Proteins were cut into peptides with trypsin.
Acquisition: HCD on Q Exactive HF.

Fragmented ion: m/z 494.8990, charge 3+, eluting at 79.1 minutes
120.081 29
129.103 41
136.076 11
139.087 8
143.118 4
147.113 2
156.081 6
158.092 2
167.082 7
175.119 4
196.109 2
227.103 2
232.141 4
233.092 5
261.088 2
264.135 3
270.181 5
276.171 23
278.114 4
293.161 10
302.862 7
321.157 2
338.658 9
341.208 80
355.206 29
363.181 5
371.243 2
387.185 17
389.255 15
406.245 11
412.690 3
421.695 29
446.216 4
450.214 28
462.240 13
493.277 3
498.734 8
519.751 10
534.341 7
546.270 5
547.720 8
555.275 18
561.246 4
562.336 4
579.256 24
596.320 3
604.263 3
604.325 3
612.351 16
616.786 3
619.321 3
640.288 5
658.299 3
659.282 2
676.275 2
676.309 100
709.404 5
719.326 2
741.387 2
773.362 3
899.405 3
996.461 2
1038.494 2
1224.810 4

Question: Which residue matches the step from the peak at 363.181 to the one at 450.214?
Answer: The gap amounts to 87.033; the matching residue is serine (S) at residue mass 87.032.

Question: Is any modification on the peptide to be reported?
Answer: Yes: phosphorylation on S6.

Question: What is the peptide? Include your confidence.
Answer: FKIPGS[Phospho]PPESMGR
Confidence: almost certain, 99%

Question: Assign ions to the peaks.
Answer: 120.081 Imm-F, 158.092 y1-NH3, 175.119 y1, 227.103 internal-PE, 232.141 y2, 276.171 b2, 338.658 y6(2+), 355.206 b7-H3PO4(2+), 363.181 y3, 371.243 b3-H2O, 387.185 y7(2+), 389.255 b3, 421.695 y8-H3PO4(2+), 450.214 y4, 462.240 parent-H3PO4(3+), 498.734 y10-H3PO4(2+), 547.720 y10(2+), 555.275 y11-H3PO4(2+), 561.246 y5-H2O, 579.256 y5, 604.263 y11(2+), 612.351 b6-H3PO4, 619.321 y12-H3PO4(2+), 658.299 y6-H2O, 659.282 y6-NH3, 676.309 y6, 709.404 b7-H3PO4, 773.362 y7, 899.405 y9-H3PO4, 996.461 y10-H3PO4

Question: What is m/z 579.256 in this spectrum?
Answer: m/z 579.256, ion y5, the last 5 residues (ESMGR), charge 1+.